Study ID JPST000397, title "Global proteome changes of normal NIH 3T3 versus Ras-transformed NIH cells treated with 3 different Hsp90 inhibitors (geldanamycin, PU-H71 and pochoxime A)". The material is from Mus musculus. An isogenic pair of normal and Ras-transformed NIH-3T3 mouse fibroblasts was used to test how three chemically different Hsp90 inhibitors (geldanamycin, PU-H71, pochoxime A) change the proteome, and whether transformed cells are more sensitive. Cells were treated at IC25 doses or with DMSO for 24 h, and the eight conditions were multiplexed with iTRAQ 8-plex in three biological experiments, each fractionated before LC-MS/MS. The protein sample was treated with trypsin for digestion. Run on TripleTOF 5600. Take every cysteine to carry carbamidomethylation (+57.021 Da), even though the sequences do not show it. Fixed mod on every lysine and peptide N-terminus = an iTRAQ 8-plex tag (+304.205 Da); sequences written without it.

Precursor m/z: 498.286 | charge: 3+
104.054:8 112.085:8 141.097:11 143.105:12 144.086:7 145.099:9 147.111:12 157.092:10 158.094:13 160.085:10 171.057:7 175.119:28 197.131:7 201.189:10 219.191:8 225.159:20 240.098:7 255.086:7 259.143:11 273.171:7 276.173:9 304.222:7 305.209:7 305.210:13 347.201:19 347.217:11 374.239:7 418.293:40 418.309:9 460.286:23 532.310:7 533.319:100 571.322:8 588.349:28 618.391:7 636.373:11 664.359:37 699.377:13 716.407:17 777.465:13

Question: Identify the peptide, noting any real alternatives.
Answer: LDMLQQIATR (0.99)

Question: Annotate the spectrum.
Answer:
immonium M	104.054
immonium R-NH3	112.085
y1-NH3	158.094
y1	175.119
y2-NH3	259.143
tag ion	305.210
y3	347.201
b1	418.293
y4	460.286
b2	533.319
y5-NH3	571.322
y5	588.349
a3	636.373
b3	664.359
y6-NH3	699.377
y6	716.407

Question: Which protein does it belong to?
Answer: Dystonin (Dst, Q91ZU6), residues 383 to 392.

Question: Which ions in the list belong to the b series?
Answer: b1, b2 and b3.